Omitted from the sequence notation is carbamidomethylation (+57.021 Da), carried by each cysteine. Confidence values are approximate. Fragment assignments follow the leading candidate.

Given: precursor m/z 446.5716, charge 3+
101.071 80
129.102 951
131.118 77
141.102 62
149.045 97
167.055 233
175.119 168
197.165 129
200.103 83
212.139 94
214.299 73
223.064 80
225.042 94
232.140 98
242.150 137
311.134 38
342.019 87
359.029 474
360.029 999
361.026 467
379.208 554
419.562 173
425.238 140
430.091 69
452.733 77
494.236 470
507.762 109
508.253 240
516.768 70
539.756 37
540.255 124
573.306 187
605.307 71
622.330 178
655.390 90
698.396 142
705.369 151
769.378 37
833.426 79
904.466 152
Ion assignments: 101.071 -> imm. Q, 175.119 -> y1, 212.139 -> b4-H2O++, 232.140 -> y2, 379.208 -> y3, 425.238 -> prec-CH4SO+++, 494.236 -> y4, 539.756 -> y9-H2O++, 540.255 -> y9-NH3++, 573.306 -> y10-CH4SO++, 605.307 -> y10++, 622.330 -> y5, 705.369 -> y6-CH4SO, 833.426 -> y7-CH4SO, 904.466 -> y8-CH4SO
Peptide matches:
1. KLQAQM[Oxidation]KDFGR | confident
Modified residues: oxidation on M6
Elemental formula: C57H96N18O17S
Error: +0.6 ppm
Intensity explained: 34%
Bonds covered: 6 of 10
Species: Dreissena polymorpha
Neutral mass: 1336.693 Da
Residues the ladder does not order: L2-M6

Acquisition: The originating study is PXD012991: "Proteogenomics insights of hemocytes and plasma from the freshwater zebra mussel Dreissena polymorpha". Taxonomy: Dreissena polymorpha. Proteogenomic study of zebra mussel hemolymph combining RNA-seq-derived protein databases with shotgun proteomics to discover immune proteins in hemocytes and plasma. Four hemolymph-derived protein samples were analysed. Protease for the digest: trypsin. The instrument in this experiment was Q Exactive.